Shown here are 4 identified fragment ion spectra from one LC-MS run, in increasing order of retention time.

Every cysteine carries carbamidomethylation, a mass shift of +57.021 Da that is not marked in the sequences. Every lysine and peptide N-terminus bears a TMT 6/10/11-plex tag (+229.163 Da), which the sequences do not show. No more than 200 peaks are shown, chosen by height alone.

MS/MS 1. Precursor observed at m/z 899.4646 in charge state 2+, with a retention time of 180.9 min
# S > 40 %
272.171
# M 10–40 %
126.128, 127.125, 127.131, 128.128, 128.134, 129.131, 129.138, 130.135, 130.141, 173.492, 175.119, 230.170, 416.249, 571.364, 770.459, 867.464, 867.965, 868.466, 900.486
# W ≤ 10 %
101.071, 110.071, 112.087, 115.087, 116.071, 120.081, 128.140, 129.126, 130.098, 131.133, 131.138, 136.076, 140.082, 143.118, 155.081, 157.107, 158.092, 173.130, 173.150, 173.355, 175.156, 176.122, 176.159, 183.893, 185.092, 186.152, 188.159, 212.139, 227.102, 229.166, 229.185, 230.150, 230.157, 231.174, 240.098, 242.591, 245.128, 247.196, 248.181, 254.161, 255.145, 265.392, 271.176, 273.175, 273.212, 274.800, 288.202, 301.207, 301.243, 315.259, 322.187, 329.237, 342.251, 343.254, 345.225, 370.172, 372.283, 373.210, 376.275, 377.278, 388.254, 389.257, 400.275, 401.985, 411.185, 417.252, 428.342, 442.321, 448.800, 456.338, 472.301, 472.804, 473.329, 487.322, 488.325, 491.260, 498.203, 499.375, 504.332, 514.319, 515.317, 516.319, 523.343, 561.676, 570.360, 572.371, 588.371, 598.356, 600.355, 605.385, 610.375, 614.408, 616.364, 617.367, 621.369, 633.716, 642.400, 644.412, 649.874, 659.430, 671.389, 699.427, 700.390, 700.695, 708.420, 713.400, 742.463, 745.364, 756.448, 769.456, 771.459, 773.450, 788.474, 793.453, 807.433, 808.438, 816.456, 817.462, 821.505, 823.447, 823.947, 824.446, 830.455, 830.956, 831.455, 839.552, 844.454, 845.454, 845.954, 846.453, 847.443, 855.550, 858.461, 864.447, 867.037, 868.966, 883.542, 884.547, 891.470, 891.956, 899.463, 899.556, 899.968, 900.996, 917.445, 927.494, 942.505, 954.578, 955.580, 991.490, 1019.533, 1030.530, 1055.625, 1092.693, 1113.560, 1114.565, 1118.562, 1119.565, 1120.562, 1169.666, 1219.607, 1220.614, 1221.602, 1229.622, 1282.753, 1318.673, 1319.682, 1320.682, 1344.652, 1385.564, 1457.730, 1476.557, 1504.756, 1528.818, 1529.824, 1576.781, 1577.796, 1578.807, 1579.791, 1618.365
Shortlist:
  WVTPMM[+15.9949]GELYGLR 85%
  WVTPM[+15.9949]MGELYGLR 10%
Positional isomers that this scan does not fully resolve.
Modifications: oxidation on M6 | Monoisotopic mass: 1796.9156 Da
Peak assignments for the first candidate: 112.087 imm(R-17), 126.128 tag reporter, 127.125 tag reporter, 127.131 tag reporter, 128.128 tag reporter, 128.134 tag reporter, 128.140 tag reporter, 129.126 tag reporter, 129.131 tag reporter, 129.138 tag reporter, 130.135 tag reporter, 130.141 tag reporter, 131.133 tag reporter, 131.138 tag reporter, 136.076 imm(Y), 157.107 y1-18, 158.092 y1-17, 175.119 y1, 176.122 y1 M+1, 230.170 tag ion, 231.174 tag ion M+1, 271.176 y2-17, 288.202 y2, 345.225 y3, 388.254 a1, 389.257 a1 M+1, 416.249 b1, 417.252 b1 M+1, 487.322 a2, 488.325 a2 M+1, 491.260 y4-17, 515.317 b2, 516.319 b2 M+1, 588.371 a3, 598.356 b3-18, 616.364 b3, 617.367 b3 M+1, 621.369 y5, 807.433 y7, 808.438 y7 M+1, 816.456 a5, 817.462 a5 M+1, 844.454 b5, 867.464 p-64^2, 867.965 p-64^2 M+1, 868.466 p-64^2 M+2, 868.966 p-64^2 M+3, 899.463 p^2, 899.968 p^2 M+1, 927.494 b6-64, 991.490 b6, 1113.560 b8-64, 1114.565 b8-64 M+1, 1118.562 y10-64, 1119.565 y10-64 M+1, 1120.562 y10-64 M+2, 1219.607 y11-64, 1220.614 y11-64 M+1, 1318.673 y12-64, 1319.682 y12-64 M+1, 1320.682 y12-64 M+2

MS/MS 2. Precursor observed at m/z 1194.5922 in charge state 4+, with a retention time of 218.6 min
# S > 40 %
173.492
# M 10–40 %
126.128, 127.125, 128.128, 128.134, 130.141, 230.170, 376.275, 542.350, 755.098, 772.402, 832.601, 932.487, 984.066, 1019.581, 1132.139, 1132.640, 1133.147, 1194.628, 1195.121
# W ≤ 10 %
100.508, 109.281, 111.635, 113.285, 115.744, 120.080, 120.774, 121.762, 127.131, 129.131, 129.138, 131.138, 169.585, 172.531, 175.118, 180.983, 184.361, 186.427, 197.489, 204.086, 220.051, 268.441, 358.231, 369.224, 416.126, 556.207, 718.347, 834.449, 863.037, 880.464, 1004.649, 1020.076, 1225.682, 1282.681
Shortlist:
  QAIDDDCNQTGQM[+15.9949]TAGFLDWPQGTFASQVTLEGDKVK 90%
Modifications: oxidation on M13 | Monoisotopic mass: 4774.3463 Da | Protein match: Electron transfer flavoprotein subunit beta (ETFB, Q6UAQ8) | Position in protein: 125-161
Peak assignments: 120.080 imm(F), 126.128 tag reporter, 127.125 tag reporter, 127.131 tag reporter, 128.128 tag reporter, 128.134 tag reporter, 129.131 tag reporter, 129.138 tag reporter, 130.141 tag reporter, 131.138 tag reporter, 230.170 tag ion, 358.231 b1, 376.275 y1, 542.350 b3, 755.098 y17^3, 772.402 b5, 832.601 y3, 1004.649 y5, 1019.581 y15^2, 1020.076 y15^2 M+1, 1132.139 y17^2, 1132.640 y17^2 M+1, 1133.147 y17^2 M+2, 1282.681 y19^2

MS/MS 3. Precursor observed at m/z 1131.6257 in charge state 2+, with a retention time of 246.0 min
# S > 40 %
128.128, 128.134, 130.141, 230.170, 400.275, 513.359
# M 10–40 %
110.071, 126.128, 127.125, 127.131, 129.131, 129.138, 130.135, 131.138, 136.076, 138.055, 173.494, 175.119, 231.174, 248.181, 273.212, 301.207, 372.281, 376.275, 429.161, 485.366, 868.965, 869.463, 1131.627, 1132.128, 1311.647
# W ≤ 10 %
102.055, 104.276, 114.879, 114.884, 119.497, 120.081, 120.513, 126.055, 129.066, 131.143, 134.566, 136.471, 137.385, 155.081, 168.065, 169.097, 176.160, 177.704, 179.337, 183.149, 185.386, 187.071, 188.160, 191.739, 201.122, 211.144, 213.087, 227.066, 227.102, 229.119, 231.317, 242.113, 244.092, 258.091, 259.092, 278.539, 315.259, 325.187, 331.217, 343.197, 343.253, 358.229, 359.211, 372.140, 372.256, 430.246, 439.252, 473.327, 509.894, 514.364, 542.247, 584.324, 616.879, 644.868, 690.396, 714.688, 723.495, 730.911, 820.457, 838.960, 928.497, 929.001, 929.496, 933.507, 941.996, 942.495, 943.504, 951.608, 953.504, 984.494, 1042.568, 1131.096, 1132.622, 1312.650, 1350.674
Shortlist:
  AVLPLLDAQQPCYLLYR 90%
Modifications: only the fixed ones | Monoisotopic mass: 2261.2445 Da
Peak assignments: 126.128 tag reporter, 127.125 tag reporter, 127.131 tag reporter, 128.128 tag reporter, 128.134 tag reporter, 129.131 tag reporter, 129.138 tag reporter, 130.135 tag reporter, 130.141 tag reporter, 131.138 tag reporter, 131.143 tag reporter, 136.076 imm(Y), 175.119 y1, 230.170 tag ion, 231.174 tag ion M+1, 273.212 a1, 301.207 b1, 372.281 a2, 400.275 b2, 439.252 int. PLLD, 485.366 a3, 513.359 b3, 514.364 b3 M+1, 723.495 b5, 951.608 b7, 984.494 y7, 1131.627 p^2, 1132.128 p^2 M+1, 1132.622 p^2 M+2, 1311.647 y10, 1312.650 y10 M+1

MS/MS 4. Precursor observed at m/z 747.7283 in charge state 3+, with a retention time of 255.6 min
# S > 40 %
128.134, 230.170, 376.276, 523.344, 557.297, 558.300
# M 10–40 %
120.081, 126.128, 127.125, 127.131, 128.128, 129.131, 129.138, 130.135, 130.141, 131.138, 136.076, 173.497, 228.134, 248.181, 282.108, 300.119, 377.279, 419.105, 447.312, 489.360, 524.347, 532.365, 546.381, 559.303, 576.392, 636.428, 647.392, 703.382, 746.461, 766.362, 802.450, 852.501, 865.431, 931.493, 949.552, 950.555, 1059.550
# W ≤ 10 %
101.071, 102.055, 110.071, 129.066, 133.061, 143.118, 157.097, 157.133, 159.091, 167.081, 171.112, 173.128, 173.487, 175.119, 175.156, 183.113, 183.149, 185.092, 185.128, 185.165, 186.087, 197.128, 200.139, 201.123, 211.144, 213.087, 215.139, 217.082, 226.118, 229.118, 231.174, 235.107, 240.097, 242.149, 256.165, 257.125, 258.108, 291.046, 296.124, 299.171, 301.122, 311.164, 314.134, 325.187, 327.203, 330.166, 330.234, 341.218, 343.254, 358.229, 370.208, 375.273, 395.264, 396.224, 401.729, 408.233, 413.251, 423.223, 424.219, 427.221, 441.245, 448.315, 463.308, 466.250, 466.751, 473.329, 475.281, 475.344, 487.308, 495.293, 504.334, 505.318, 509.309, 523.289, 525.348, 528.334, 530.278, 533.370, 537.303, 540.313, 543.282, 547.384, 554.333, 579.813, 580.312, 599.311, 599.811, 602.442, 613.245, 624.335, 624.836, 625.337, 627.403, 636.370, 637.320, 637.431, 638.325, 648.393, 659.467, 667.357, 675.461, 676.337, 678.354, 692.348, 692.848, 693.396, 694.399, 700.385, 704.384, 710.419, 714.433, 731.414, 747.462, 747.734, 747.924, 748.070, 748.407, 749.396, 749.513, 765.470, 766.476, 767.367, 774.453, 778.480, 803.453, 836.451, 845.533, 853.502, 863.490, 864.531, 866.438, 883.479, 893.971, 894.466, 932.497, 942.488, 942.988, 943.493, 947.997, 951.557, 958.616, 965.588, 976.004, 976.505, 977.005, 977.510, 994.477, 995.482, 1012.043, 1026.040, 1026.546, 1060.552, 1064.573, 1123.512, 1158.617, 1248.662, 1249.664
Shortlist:
  EFMEVEEGTDVSIVAK 99%
Modifications: only the fixed ones | Monoisotopic mass: 2240.1652 Da
Peak assignments: 102.055 imm(E), 120.081 imm(F), 126.128 tag reporter, 127.125 tag reporter, 127.131 tag reporter, 128.128 tag reporter, 128.134 tag reporter, 129.131 tag reporter, 129.138 tag reporter, 130.135 tag reporter, 130.141 tag reporter, 131.138 tag reporter, 230.170 tag ion, 231.174 tag ion M+1, 330.234 y4^2, 376.276 y1, 377.279 y1 M+1, 447.312 y2, 448.315 y2 M+1, 546.381 y3, 547.384 y3 M+1, 637.320 b3, 638.325 b3 M+1, 659.467 y4, 766.362 b4, 767.367 b4 M+1, 865.431 b5, 866.438 b5 M+1, 994.477 b6, 995.482 b6 M+1, 1123.512 b7

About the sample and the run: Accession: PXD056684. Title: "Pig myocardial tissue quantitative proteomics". Species sampled: Sus scrofa domesticus. Sample details: strain: Large White; material: myocardial tissue. Proteolysis: trypsin. Data were collected with HCD fragmentation on Orbitrap Fusion.